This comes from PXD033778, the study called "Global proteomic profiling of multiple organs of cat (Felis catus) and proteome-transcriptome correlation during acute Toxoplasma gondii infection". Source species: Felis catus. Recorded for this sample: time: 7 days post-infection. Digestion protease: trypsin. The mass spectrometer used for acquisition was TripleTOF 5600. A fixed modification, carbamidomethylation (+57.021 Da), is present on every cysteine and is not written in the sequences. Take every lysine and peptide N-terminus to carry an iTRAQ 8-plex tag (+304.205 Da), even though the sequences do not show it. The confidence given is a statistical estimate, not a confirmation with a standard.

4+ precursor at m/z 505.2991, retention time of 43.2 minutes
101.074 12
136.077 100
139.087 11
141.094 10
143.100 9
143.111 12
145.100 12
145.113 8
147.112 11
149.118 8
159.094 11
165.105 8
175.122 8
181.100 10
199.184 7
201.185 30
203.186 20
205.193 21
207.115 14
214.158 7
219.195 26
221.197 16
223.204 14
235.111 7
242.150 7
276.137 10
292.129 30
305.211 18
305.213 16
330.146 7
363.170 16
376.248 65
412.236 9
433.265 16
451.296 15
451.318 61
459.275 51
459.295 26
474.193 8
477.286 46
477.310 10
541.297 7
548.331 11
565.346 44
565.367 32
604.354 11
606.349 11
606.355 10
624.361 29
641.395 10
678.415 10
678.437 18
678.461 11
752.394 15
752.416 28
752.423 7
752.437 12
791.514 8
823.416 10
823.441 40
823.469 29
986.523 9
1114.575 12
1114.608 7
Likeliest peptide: ATFQAYQILINK [0.99]
Error: -7.4 ppm
Matched intensity: 37%
Backbone bonds with an ion: 10 of 11
Protein: Annexin (ANXA13, A0ABI7YC11)
Position in protein: 248-259
Taxon: Felis catus
What each peak is: 136.077 -> immonium Y, 305.211 -> intact tag, 376.248 -> b1, 451.318 -> y1, 459.295 -> b2-H2O, 548.331 -> y2-NH3, 565.367 -> y2, 606.355 -> b3-H2O, 624.361 -> b3, 678.437 -> y3, 752.423 -> b4, 791.514 -> y4, 823.469 -> b5, 986.523 -> b6, 1114.575 -> b7